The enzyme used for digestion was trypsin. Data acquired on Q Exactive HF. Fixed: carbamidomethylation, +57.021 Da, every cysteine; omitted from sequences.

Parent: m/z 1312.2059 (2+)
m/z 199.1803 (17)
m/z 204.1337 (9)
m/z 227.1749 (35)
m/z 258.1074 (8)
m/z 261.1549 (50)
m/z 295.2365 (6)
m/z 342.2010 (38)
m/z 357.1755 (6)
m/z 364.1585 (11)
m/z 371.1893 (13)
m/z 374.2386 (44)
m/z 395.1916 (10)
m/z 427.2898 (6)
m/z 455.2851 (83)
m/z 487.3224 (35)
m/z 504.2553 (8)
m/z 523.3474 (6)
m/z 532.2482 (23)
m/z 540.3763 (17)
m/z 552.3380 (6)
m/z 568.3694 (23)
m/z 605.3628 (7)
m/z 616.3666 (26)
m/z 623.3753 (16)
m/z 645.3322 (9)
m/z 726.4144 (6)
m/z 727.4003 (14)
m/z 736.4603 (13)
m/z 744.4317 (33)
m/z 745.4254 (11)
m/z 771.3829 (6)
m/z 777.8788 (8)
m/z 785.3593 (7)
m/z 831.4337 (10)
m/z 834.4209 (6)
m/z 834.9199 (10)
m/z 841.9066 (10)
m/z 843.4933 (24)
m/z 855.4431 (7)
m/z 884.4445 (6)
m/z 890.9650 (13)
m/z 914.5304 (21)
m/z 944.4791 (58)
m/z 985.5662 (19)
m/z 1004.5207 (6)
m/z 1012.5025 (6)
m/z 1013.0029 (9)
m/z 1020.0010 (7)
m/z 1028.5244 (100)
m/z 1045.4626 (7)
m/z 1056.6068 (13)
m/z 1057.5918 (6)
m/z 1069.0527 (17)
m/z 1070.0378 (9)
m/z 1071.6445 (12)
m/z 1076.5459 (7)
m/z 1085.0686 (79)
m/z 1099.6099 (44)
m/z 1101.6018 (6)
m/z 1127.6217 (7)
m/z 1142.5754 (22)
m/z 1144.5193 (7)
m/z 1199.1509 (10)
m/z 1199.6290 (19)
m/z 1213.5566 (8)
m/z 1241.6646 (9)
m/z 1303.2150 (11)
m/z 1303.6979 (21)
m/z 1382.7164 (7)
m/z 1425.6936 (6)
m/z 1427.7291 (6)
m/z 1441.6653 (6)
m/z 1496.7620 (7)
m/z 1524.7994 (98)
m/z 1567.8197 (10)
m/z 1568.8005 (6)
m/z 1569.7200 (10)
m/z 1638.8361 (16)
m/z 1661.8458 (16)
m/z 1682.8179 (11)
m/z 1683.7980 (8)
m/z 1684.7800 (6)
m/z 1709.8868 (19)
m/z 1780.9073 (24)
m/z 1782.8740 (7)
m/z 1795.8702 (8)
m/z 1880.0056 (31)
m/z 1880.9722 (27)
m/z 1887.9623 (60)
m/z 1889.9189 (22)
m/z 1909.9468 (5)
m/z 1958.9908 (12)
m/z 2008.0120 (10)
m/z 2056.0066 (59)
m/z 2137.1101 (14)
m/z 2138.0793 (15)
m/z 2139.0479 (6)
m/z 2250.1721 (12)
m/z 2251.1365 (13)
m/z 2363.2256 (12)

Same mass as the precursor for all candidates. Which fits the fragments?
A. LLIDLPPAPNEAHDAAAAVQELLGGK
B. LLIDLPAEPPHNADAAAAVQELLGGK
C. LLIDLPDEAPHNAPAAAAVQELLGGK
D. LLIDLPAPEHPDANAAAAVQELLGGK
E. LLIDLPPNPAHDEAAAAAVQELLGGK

LLIDLPAPEHPDANAAAAVQELLGGK, candidate D. Matching the b and y ions to the spectrum gives 33 for A, 39 for B, 33 for C, 41 for D and 33 for E.

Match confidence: 0.99
Explained peaks: 1028.5244 is y21++, 1524.7994 is y16+, 455.2851 is b4+, 1085.0686 is y22++, 1887.9623 is y19+, 944.4791 is y19++, 261.1549 is y3+, 1099.6099 is b10+, 374.2386 is y4+, 342.2010 is LID internal, 487.3224 is y5+, 227.1749 is b2+, 744.4317 is y7+, 1880.0056 is b19+, 616.3666 is y6+, 1780.9073 is b18+, 843.4933 is y8+, 568.3694 is b5+, 532.2482 is PAPEH internal, 1142.5754 is y23++, 914.5304 is y9+, 1303.6979 is precursor-NH3++, 1709.8868 is b17+, 985.5662 is y10+, 1069.0527 is b21++, 540.3763 is a5+, 199.1803 is a2+, 1638.8361 is b16+, 1661.8458 is y17+, 727.4003 is y7-NH3+, 2137.1101 is b21+, 371.1893 is QEL internal, 1056.6068 is y11+, 736.4603 is b7+, 890.9650 is b18++, 2363.2256 is b23+, 2250.1721 is b22+, 1958.9908 is y20+, 1303.2150 is precursor-H2O++, 364.1585 is PEH internal, 1567.8197 is b15+, 831.4337 is y17++, 395.1916 is PAPE internal, 1241.6646 is y13+, 204.1337 is y2+, 258.1074 is QE internal, 1127.6217 is y12+, 1020.0010 is y21-NH3++, 855.4431 is b17++, 1382.7164 is b13+, 1496.7620 is b14+, 1076.5459 is y22-NH3++, 1427.7291 is y15+, 357.1755 is VQE internal, 1004.5207 is b20++, 726.4144 is y7-H2O+, 427.2898 is a4+